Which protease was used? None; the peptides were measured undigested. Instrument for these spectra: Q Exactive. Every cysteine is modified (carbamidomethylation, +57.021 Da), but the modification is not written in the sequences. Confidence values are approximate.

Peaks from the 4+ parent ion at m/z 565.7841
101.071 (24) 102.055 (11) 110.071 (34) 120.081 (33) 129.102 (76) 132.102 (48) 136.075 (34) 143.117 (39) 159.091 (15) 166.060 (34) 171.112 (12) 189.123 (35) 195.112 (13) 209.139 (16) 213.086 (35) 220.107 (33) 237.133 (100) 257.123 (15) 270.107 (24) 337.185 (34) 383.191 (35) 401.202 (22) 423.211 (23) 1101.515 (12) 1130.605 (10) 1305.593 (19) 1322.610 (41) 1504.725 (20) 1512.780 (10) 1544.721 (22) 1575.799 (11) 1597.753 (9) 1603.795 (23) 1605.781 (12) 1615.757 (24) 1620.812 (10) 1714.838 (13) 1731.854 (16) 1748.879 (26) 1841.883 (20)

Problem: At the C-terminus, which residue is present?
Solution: L/I, leucine or isoleucine.

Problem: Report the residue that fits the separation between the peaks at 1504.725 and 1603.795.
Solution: The gap comes to 99.070. The residue that fits is valine (V), residue mass 99.068.

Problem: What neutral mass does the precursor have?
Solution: It is 2259.107 Da, since (m/z − 1.00728) × 4 gives that value.

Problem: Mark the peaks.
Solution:
ion	m/z
y1 +L	132.102
y2 +G	189.123
y4 +PD	401.202
b2 +VH	237.133
b3 +W	423.211
b9	1101.515
b11 +FG	1305.593
b13 +KA	1504.725
b14 +V	1603.795
b15 +Q	1731.854
y2-18	171.112
y4-18	383.191
y15-17	1605.781
b15-17	1714.838
a2	209.139
a14	1575.799
PD internal	213.086
QQ internal	257.123
PDG internal	270.107
imm. Q	101.071
imm. H	110.071
imm. F	120.081
imm. Y	136.075
imm. W	159.091

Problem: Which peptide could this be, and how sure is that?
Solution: VHWNTKYGDFGKAVQQPDGL
Reliability: 0.99

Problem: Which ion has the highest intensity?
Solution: The peak at m/z 237.133 belongs to b2, i.e. the first 2 residues (VH), charge 1+.

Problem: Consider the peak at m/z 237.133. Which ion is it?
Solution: The ion observed at m/z 237.133 is b2. It represents the first 2 residues (VH), charge 1+.

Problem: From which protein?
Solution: Carbonic anhydrase 2 (Ca2, P00920), residues 121 to 140.

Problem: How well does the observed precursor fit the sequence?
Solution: Calc. m/z 565.7841, error 0.0 ppm.